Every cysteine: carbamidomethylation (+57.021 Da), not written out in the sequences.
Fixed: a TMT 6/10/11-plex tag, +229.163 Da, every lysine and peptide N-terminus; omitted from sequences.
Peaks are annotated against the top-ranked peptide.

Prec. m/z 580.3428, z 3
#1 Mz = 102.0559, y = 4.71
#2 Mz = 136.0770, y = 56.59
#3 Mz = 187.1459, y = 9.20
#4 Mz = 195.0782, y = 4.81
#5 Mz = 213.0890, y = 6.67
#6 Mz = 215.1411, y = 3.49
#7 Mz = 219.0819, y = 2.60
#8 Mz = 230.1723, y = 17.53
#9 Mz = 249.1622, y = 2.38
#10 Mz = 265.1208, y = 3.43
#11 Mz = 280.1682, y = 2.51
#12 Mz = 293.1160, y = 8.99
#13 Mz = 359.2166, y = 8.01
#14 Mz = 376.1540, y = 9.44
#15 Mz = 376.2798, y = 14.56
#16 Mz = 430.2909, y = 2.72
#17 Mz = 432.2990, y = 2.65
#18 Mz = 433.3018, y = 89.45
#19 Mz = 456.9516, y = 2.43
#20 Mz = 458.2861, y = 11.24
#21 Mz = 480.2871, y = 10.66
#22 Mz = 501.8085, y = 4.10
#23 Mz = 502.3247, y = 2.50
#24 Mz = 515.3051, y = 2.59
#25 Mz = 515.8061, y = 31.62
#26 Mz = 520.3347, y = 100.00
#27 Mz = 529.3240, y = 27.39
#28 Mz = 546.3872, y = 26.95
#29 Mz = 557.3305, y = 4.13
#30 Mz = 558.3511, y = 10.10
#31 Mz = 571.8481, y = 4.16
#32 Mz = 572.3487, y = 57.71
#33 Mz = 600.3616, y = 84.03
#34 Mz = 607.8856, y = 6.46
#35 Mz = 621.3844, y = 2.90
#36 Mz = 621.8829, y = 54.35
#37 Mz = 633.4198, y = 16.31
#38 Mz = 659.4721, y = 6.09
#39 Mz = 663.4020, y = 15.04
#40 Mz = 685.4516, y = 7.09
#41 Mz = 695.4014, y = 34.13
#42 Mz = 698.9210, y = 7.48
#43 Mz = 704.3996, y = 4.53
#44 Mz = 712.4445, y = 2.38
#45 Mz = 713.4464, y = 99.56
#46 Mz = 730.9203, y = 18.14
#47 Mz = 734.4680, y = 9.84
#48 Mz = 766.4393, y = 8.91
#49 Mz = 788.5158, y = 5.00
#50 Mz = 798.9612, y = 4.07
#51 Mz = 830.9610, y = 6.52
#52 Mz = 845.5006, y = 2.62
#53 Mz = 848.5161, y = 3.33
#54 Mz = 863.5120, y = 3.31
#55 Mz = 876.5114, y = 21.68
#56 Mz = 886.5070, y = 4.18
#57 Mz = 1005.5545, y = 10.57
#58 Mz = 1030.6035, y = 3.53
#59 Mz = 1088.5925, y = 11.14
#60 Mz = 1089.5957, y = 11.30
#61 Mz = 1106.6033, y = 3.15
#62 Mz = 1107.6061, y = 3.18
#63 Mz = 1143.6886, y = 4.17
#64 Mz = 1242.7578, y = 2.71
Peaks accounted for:
  376.2798 y1 +K
  433.3018 y2 +G
  520.3347 y3 +S
  633.4198 y4 +I
  734.4680 y5 +T
  863.5120 y6 +E
  359.2166 b1 +E
  458.2861 b2 +V
  529.3240 b3 +A
  600.3616 b4 +A
  713.4464 b5 +L
  876.5114 b6 +Y
  1005.5545 b7 +E
  1106.6033 b8 +T
  502.3247 y3-H2O
  845.5006 y6-H2O
  1088.5925 b8-H2O
  430.2909 a2
  685.4516 a5
  848.5161 a6
  187.1459 internal TI-CO
  215.1411 internal TI
  265.1208 internal YE-CO
  293.1160 internal YE
  102.0559 imm E
  136.0770 imm Y
  230.1723 cleaved tag
  1089.5957 b8-H2O 13C
  1107.6061 b8 13C
Likeliest peptide: EVAALYETISGK (almost certain)
Mods: only the fixed ones
Formula: C73[13C]8H133N15[15N]2O24
Error: +8.5 ppm
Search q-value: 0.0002
Protein's organism: Desulfitobacterium hafniense
Stretches of unproven order: none

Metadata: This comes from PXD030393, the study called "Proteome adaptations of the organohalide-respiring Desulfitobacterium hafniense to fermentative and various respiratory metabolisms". The sample was sourced from Desulfitobacterium hafniense DCB-2. The protein sample was treated with trypsin for digestion. Acquisition: HCD on Orbitrap Fusion Lumos.